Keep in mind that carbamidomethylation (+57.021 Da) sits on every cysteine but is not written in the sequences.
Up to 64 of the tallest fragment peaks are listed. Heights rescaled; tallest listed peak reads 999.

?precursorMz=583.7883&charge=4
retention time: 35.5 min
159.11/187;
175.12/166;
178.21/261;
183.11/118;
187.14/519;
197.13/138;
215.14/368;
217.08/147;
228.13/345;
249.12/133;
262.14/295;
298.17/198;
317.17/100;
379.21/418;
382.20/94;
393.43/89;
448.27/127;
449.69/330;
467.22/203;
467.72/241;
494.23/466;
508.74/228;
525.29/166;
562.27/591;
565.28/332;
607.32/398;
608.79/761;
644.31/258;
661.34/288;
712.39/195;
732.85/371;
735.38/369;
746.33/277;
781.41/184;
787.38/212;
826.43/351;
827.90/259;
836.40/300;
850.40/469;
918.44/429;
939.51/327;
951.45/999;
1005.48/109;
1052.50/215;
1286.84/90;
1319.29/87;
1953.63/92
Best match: KEGDTGGTISVAPNFAFDHAAAR [0.90]
Mods: none
Chemical formula: C101H154N30O34
Monoisotopic mass: 2331.1244 Da
Intensity explained: 15%
Cleavages seen: 7 of 22
Neutral mass: 2331.124 Da
Order not fixed by the main ion series: K1-T8, I9-V11, P13-N14, F15-A16, F17-D18, H19-A22
Fragment ions:
159.11/187 unassigned;
175.12/166 y1;
178.21/261 unassigned;
183.11/118 unassigned;
187.14/519 unassigned;
197.13/138 unassigned;
215.14/368 unassigned;
217.08/147 unassigned;
228.13/345 unassigned;
249.12/133 unassigned;
262.14/295 unassigned;
298.17/198 unassigned;
317.17/100 unassigned;
379.21/418 unassigned;
382.20/94 int VAPN;
393.43/89 unassigned;
448.27/127 unassigned;
449.69/330 unassigned;
467.22/203 unassigned;
467.72/241 unassigned;
494.23/466 unassigned;
508.74/228 unassigned;
525.29/166 y5;
562.27/591 unassigned;
565.28/332 unassigned;
607.32/398 unassigned;
608.79/761 y11++;
644.31/258 y12++;
661.34/288 unassigned;
712.39/195 unassigned;
732.85/371 unassigned;
735.38/369 unassigned;
746.33/277 b8;
781.41/184 unassigned;
787.38/212 y7;
826.43/351 unassigned;
827.90/259 unassigned;
836.40/300 unassigned;
850.40/469 unassigned;
918.44/429 unassigned;
939.51/327 unassigned;
951.45/999 unassigned;
1005.48/109 y9;
1052.50/215 unassigned;
1286.84/90 unassigned;
1319.29/87 unassigned;
1953.63/92 unassigned
Probably co-isolated: LTTDQLDGFR [z=2] - b2 215.14, y3 379.21, y4 494.23, y5 607.32, y6 735.38, y7 850.40, y8 951.45, y9 1052.50

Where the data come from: The sample analysed here came from Mycolicibacterium smegmatis. The sample: material: cells; genotype: ApeB-FLAG; treatment: anhydrotetracycline induction; dose: 10 ng/mL anhydrotetracycline; time: stationary phase (24 h); medium: Middlebrook 7H9 with 0.2% glycerol and 0.05% Tween 80; extract: anti-FLAG immunoprecipitation eluate. Proteins were proteolysed with trypsin. The mass spectrometer used was Orbitrap Fusion Lumos, with HCD as the fragmentation method.